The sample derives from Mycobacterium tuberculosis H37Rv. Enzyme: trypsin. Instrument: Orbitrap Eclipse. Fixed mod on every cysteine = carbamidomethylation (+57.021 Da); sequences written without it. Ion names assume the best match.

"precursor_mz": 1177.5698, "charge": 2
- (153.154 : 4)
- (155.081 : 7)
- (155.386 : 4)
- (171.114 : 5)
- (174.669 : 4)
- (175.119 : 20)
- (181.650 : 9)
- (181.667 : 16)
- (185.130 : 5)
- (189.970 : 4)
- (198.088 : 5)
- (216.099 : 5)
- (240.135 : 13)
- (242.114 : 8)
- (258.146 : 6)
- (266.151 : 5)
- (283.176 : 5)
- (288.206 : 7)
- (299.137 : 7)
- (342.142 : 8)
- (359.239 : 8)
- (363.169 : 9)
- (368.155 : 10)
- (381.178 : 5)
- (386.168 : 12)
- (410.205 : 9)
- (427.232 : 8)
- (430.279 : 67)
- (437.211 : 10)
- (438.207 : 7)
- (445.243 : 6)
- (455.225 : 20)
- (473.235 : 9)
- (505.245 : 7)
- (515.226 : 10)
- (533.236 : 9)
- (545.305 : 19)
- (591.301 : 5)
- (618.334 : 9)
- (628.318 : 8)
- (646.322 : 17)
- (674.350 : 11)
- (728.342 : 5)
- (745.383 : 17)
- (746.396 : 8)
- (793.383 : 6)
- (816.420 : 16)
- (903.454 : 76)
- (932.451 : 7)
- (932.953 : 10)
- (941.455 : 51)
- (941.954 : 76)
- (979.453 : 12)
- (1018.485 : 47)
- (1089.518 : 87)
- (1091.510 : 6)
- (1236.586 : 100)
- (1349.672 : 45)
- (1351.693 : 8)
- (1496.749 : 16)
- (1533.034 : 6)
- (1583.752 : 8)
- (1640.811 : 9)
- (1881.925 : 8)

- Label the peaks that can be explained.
  175.119 y1; 288.206 y2; 359.239 y3; 430.279 y4; 545.305 y5; 674.350 y6; 745.383 y7; 816.420 y8; 903.454 y9; 1018.485 y10; 1089.518 y11; 1236.586 y12; 1349.672 y13; 1496.749 y14; 1583.752 y15; 1640.811 y16; 1881.925 y19; 941.455 y19 2+; 171.114 b2; 258.146 b3; 473.235 b6; 932.451 y19-H2O 2+; 932.953 y19-NH3 2+; 240.135 b3-H2O; 455.225 b6-H2O; 445.243 a6; 155.081 int(PG); 185.130 int(AL); 198.088 int(GSA-H2O); 216.099 int(GSA); 242.114 int(GSP); 299.137 int(GSPG); 386.168 int(PGSGS); 533.236 int(PGSGSF); 941.954 y19 2+ isotope

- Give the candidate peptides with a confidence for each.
  LGSAGSPGSGSFLFADSAAEDAALR
Confidence: high, 99%

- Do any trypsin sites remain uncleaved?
  None.

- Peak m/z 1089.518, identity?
  Assignment for m/z 1089.518: y11, i.e. the last 11 residues (ADSAAEDAALR), charge 1+.